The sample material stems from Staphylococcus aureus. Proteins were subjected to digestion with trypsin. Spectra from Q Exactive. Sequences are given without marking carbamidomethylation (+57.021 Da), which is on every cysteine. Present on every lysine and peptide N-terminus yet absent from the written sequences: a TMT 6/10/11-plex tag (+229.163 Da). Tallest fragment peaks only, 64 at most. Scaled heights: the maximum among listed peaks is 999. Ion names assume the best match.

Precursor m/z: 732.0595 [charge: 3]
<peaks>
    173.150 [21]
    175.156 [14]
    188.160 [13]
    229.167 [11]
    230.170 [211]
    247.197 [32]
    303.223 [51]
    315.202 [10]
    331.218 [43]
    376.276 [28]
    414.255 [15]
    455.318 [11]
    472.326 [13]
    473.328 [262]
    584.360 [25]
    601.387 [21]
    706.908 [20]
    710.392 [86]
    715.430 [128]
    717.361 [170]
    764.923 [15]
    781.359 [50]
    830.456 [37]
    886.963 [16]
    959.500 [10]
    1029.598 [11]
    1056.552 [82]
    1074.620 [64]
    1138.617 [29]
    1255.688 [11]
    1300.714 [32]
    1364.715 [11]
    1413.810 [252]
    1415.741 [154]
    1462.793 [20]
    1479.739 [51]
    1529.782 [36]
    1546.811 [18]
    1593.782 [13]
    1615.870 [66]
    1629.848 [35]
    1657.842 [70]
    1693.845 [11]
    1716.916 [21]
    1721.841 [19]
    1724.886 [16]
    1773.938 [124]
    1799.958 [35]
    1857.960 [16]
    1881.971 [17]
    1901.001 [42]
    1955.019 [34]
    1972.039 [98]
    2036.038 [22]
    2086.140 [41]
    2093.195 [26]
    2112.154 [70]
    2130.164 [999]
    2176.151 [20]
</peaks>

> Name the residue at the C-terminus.
K, lysine.

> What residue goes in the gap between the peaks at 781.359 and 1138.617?
Taking the difference yields 357.258, in agreement with lysine (K) with a TMT 6/10/11-plex tag, residue mass 357.258.

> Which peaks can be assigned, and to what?
y1 +K 376.276
y2 +P 473.328
y3 +Q 601.387
y4 +N 715.430
y5 +D 830.456
y6 +E 959.500
y7 +P 1056.552
y8 +K 1413.810
y9(2+) +D 764.923
y10 +S 1615.870
y11 +T 1716.916
b1 +T 331.218
b5 781.359
b6 +K 1138.617
b8 +PE 1364.715
b9 +D 1479.739
b10 +N 1593.782
b11 +Q 1721.841
y2-H2O 455.318
y3-NH3 584.360
y12-CH4SO 1799.958
b2-CH4SO 414.255
b5-CH4SO 717.361
b6-CH4SO 1074.620
b8-CH4SO 1300.714
b9-CH4SO 1415.741
b10-CH4SO 1529.782
b11-CH4SO 1657.842
a1 303.223
a11 1693.845
tag ion 230.170

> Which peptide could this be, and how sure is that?
TM(ox)TSDKPEDNQPK
Confidence: very strong, 99%
Also possible: -

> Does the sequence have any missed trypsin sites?
No site was missed.